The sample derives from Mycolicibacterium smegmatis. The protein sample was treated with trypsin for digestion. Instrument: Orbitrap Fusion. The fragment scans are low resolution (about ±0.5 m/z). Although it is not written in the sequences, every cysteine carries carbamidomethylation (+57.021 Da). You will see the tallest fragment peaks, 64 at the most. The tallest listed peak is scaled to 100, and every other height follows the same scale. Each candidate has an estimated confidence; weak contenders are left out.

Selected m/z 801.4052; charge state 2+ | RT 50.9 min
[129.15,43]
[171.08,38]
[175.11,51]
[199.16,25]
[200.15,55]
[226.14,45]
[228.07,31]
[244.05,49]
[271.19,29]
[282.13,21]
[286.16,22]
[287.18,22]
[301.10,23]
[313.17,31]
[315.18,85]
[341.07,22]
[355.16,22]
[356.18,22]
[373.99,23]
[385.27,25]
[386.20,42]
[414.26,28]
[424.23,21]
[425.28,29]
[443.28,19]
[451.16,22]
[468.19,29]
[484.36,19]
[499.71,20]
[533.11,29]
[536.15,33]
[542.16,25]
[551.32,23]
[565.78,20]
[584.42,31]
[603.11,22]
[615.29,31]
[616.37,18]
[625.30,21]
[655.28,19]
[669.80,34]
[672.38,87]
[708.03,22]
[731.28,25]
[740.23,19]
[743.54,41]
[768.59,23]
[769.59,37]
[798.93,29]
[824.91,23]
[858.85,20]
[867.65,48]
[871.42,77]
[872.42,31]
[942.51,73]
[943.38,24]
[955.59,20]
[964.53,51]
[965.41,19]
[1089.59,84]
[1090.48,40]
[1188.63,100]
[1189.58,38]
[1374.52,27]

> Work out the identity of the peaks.
y1 +R = 175.11 | y7 = 615.29 | y8 +G = 672.38 | y9 +A = 743.54 | y11 +AG = 871.42 | y12 +A = 942.51 | y13 +F = 1089.59 | y14 +V = 1188.63 | b2 +GA = 129.15 | b3 +D = 244.05 | b4 +A = 315.18 | b5 +V = 414.26 | b8 +VFA = 731.28 | y5-H2O = 443.28 | y8-NH3 = 655.28 | b3-H2O = 226.14 | a4 = 287.18 | a5 = 386.20 | y11 13C = 872.42 | y12 13C = 943.38 | y13 13C = 1090.48 | y14 13C = 1189.58

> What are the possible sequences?
GADAVVFAAGAGPGSGAAR
Match probability: 99%

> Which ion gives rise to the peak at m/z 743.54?
The signal at m/z 743.54 corresponds to y9, namely the last 9 residues (AGPGSGAAR), charge 1+.

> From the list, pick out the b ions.
b2, b3, b4, b5 and b8.

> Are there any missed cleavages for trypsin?
No.

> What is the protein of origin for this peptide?
NAD dependent epimerase/dehydratase family protein (MSMEG_2941, A0QWH2), residues 66 to 84.